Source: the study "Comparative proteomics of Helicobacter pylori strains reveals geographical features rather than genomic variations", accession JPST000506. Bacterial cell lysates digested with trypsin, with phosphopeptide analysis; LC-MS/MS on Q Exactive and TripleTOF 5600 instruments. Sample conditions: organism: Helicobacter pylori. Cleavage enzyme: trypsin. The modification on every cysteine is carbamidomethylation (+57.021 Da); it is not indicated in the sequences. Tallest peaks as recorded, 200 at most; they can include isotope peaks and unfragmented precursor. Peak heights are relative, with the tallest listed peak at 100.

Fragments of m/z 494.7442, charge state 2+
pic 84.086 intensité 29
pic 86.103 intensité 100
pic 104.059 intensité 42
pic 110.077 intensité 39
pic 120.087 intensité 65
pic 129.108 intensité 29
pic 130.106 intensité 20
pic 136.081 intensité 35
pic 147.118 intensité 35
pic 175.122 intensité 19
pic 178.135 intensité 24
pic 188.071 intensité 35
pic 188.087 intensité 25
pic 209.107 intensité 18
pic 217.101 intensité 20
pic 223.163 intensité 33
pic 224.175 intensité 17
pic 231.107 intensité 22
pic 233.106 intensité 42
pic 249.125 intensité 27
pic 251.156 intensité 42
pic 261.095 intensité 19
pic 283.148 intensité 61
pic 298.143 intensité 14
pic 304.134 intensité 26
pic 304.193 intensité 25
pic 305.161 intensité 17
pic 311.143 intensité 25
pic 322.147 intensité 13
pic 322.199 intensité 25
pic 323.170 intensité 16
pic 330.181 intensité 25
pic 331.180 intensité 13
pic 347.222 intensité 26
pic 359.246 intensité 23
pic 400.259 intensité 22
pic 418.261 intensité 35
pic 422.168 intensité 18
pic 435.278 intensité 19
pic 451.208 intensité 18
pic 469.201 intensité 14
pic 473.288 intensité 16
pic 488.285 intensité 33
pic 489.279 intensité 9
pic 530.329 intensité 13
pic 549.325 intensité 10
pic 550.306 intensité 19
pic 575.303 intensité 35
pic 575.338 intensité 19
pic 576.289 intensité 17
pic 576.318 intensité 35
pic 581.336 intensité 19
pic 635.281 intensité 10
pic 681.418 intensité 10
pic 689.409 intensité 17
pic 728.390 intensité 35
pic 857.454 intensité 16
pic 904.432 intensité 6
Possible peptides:
  MEFYASLK (prob. 90%)
Theoretical neutral mass: 987.4736 Da
Error: +0.3 ppm
Explained intensity: 17%
Cleavages seen: 6 of 7
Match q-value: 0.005
Organism: Helicobacter pylori
Precursor neutral mass: 987.474 Da
Residues the ladder does not order: S6-L7
Fragment ions:
233.106: a2
418.261: y4
728.390: y6
147.118: y1
347.222: y3
400.259: y4-18
261.095: b2
581.336: y5
857.454: y7